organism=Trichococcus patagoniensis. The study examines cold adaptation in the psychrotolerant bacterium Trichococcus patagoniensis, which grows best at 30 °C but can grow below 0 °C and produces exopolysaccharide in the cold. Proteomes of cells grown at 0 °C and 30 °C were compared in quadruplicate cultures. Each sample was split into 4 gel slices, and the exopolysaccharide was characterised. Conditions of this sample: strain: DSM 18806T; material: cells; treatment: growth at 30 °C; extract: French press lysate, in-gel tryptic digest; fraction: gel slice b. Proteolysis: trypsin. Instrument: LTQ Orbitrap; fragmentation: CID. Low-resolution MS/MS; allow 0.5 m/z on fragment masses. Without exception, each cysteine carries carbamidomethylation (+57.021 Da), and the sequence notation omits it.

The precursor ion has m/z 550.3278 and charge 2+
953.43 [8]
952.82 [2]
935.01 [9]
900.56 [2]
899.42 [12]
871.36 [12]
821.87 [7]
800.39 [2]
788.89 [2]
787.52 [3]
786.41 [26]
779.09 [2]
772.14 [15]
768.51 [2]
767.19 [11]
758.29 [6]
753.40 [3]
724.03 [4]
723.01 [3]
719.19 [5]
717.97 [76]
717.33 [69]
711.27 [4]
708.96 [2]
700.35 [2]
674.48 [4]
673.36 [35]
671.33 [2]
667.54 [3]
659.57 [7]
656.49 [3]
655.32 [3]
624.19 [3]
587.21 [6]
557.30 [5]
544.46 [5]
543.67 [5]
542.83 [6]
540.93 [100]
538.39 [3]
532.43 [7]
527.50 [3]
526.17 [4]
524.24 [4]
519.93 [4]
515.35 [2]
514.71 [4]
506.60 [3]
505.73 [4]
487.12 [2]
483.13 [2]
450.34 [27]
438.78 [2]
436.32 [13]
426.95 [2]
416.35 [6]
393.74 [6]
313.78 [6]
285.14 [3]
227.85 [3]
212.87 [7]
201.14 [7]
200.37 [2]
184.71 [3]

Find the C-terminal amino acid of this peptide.
Lysine, i.e. K.

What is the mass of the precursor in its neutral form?
Neutral mass: 1098.641 Da; formula: (m/z − 1.00728) × 2.

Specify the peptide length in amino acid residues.
9 residues in total.

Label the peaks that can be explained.
y3 +LRK 416.35
y5 +EQ 673.36
y6 +I 786.41
y7 +I 899.42
y7^2 450.34
b2 +AE 201.14
b8 953.43
y2-18 285.14
y5-18 655.32
y6-18 768.51
p-18^2 540.93
y5 iso1 674.48
y6 iso1 787.52
y7 iso1 900.56

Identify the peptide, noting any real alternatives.
AEIIEQLRK
Posterior probability: 99%

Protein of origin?
ATP-dependent protease ATPase subunit HslU (hslU, A0A2T5IKV0), residues 186 to 194.

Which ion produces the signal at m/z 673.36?
The peak at m/z 673.36 is y5: the last 5 residues (EQLRK), charge 1+.

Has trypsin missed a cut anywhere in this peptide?
No cut occurred after R8, so the count is 1.